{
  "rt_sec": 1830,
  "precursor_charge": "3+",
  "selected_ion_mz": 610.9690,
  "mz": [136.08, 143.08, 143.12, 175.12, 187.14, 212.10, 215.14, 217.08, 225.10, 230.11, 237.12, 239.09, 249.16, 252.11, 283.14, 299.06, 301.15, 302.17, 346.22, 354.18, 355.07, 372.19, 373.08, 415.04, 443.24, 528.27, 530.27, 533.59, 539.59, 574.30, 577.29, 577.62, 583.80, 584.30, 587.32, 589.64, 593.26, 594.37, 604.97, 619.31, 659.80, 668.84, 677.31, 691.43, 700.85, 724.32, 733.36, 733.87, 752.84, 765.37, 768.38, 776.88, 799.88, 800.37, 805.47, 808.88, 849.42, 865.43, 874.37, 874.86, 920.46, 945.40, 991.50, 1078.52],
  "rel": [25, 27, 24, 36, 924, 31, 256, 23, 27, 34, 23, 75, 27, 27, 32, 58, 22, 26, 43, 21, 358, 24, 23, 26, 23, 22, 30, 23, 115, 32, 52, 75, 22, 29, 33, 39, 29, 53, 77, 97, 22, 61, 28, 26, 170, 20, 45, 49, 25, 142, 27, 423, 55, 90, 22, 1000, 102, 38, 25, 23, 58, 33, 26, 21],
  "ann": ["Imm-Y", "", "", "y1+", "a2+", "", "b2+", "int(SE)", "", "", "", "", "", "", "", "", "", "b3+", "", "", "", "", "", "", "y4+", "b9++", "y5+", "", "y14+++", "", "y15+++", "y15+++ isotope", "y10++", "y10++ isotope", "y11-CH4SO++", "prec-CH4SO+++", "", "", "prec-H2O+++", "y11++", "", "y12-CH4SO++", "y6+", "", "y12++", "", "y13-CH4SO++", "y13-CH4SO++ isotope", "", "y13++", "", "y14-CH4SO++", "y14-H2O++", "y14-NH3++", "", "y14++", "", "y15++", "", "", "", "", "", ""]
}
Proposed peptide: TLSEYARPHVM[Oxidation]SPGNR (prob. 0.99)
Molecular formula: C77H123N25O25S; Precursor error: +0.5 ppm; Protein's organism: Homo sapiens; Residues whose order the peaks leave open: R7-H9, P13-N15

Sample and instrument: Taxonomy: Homo sapiens. Digestion was done with trypsin. Method used for fragmentation: HCD.